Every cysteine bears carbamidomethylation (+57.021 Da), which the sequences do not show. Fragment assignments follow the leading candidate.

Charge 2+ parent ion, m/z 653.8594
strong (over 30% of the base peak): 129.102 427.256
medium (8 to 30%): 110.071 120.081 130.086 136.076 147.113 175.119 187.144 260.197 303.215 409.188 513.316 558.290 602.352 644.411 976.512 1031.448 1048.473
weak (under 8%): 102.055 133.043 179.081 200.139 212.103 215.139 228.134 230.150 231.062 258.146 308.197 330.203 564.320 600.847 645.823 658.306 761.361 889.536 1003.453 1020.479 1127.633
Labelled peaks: no assignments
Ranking: no reliable match

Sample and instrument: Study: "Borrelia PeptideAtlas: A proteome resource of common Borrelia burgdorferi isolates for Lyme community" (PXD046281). Sample species: Borreliella burgdorferi. Sample details: run type: fraction series; strain: B31-5A4; extract: total proteome, high pH reversed-phase fractionation; fraction: fraction 11.